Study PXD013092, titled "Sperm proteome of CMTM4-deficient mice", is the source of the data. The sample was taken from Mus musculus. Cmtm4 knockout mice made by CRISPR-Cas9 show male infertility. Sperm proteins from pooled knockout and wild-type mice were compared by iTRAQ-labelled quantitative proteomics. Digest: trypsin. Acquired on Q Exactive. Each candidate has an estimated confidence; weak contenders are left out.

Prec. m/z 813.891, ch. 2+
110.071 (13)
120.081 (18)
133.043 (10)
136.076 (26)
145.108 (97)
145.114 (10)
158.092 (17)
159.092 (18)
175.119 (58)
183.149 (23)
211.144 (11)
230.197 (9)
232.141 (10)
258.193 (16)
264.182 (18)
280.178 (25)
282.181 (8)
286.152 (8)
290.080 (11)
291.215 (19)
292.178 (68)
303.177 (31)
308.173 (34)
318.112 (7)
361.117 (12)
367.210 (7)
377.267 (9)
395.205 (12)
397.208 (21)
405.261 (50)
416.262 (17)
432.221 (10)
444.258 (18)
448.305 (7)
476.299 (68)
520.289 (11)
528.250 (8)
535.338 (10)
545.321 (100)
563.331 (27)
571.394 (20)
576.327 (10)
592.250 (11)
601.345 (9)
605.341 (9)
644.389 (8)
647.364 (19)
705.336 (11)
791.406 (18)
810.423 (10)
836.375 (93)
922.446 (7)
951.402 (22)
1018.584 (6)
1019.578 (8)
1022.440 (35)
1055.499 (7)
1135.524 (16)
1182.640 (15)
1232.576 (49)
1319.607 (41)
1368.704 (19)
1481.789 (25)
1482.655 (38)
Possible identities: {"[iTRAQ4plex]-YSPIADMLC[Carbamidomethyl]EAGR": "99%"}
Mods: an iTRAQ 4-plex tag on the N-terminus and carbamidomethylation on C9 | Formula: C66[13C]3H111N18[15N]O22S2 | Theoretical neutral mass: 1625.7663 Da | Share of listed intensity explained: 49% | Bond coverage: 12 of 12 | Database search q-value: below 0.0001 | Protein: Peroxisomal bifunctional enzyme (Ehhadh, Q9DBM2) | Residues: 553-565 | Species: Mus musculus
Ion assignments: y1 at 175.119 | y2 at 232.141 | y3 at 303.177 | y4 at 432.221 | y5 at 592.250 | y6 at 705.336 | y7 at 836.375 | y8 at 951.402 | y9 at 1022.440 | y10 at 1135.524 | y11 at 1232.576 | y12 at 1319.607 | b1 at 308.173 | b2 at 395.205 | b4 at 605.341 | b6 at 791.406 | b7 at 922.446 | y1-NH3 at 158.092 | y3-NH3 at 286.152 | a1 at 280.178 | a2 at 367.210 | int(PIA) at 282.181 | int(ADM) at 318.112 | int(C[Carbamidomethyl]EA) at 361.117 | int(PIAD) at 397.208 | int(PIADM) at 528.250 | imm(C(cam)) at 133.043 | imm(Y) at 136.076 | cleaved tag at 145.108